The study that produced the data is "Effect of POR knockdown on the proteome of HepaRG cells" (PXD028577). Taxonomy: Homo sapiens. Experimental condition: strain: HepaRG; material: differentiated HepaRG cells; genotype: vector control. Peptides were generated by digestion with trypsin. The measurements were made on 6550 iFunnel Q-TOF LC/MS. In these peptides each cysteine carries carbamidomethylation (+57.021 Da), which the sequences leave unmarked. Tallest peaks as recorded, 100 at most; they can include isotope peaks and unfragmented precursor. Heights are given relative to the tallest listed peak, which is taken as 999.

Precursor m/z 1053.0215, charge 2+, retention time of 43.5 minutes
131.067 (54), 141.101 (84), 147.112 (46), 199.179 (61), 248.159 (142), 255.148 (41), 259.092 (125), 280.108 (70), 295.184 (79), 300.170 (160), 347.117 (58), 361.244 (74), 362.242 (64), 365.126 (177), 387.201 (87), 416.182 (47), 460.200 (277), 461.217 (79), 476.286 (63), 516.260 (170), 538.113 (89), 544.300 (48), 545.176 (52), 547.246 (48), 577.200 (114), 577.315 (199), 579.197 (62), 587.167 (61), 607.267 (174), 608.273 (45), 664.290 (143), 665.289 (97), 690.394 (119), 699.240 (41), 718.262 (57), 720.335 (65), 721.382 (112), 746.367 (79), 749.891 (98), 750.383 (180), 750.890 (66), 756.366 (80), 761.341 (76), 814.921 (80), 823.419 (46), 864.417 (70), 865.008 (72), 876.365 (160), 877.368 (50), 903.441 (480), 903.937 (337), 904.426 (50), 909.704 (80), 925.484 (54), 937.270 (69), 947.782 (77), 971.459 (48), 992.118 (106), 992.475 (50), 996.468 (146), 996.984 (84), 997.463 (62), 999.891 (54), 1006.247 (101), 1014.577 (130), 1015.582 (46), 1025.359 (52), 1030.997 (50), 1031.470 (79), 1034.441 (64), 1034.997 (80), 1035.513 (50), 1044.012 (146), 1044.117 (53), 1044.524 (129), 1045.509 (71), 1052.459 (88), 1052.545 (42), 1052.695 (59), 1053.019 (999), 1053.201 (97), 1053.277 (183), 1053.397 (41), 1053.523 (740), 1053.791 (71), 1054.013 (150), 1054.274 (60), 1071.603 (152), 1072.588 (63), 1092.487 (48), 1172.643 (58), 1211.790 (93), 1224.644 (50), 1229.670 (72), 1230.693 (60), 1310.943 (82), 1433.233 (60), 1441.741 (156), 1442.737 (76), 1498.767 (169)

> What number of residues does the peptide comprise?
Peptide length = 19 residues.

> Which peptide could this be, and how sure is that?
#1 IWCFGPDGTGPNILTDITK | confident, 99%

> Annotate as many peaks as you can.
147.112: y1, 248.159: y2, 361.244: y3, 577.315: y5, 690.394: y6, 1014.577: y9, 1071.603: y10, 1172.643: y11, 1229.670: y12, 1441.741: y14, 721.382: y14^2, 1498.767: y15, 749.891: y15^2, 823.419: y16^2, 903.441: y17^2, 996.468: y18^2, 300.170: b2, 460.200: b3, 607.267: b4, 664.290: b5, 761.341: b6, 876.365: b7, 1034.441: b9, 814.921: y16-17^2, 1044.012: precursor-18^2, 1053.019: precursor^2, 347.117: internal WC, 365.126: internal CFG, 608.273: b4 isotope, 665.289: b5 isotope, 877.368: b7 isotope, 903.937: y17^2 isotope, 1015.582: y9 isotope, 1442.737: y14 isotope